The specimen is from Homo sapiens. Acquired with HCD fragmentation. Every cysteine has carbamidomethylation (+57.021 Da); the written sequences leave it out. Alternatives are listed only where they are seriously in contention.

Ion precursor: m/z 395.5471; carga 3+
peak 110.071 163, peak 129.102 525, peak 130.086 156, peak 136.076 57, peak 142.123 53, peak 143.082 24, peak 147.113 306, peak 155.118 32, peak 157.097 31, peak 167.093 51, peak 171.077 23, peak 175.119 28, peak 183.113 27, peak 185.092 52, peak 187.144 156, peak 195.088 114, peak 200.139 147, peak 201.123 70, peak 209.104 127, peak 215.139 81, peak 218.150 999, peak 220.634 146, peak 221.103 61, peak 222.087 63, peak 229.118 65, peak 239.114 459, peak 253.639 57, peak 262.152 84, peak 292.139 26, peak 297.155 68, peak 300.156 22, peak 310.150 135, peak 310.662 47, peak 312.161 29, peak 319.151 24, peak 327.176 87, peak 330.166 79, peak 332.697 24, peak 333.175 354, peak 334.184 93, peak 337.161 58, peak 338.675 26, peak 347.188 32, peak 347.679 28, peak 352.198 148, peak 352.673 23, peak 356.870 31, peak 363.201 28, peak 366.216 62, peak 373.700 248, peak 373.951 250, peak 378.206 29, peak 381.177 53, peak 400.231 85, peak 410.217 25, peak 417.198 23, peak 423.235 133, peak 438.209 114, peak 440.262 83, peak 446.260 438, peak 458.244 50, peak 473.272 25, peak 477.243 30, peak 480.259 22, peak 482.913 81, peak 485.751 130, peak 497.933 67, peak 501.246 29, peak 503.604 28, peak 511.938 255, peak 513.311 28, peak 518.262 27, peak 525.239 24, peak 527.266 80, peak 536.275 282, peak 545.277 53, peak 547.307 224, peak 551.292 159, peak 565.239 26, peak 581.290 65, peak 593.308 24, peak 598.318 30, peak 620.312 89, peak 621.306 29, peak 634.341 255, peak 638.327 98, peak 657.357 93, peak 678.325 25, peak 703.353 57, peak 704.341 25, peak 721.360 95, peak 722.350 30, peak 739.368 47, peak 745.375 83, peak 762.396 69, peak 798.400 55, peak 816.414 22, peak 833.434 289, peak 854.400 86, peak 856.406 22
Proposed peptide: LTHAQSTLDAK
How sure: near certain
Next best: none found
PTMs: none | Intensity explained: 68% | Cleavages seen: 10 of 10 | Taxon: Homo sapiens | Neutral mass: 1183.619 Da | Order taken from the database: none
What each peak is:
110.071  immonium H
129.102  y1-H2O
130.086  y1-NH3
147.113  y1
167.093  y3++
187.144  a2
200.139  y2-H2O
201.123  y2-NH3
209.104  int HA
215.139  b2
218.150  y2
221.103  int TH-H2O
229.118  int LD
239.114  int TH
292.139  int THA-H2O
300.156  int LDA
310.150  int THA
310.662  b6-H2O++
330.166  int TLD
333.175  y3
334.184  b3-H2O
337.161  int HAQ
352.198  b3
417.198  int STLD
423.235  b4
438.209  int THAQ
446.260  y4
485.751  y9++
527.266  y10-H2O++
536.275  y10++
547.307  y5
551.292  b5
620.312  b6-H2O
634.341  y6
638.327  b6
721.360  b7-H2O
722.350  b7-NH3
739.368  b7
745.375  y7-NH3
762.396  y7
816.414  y8-NH3
833.434  y8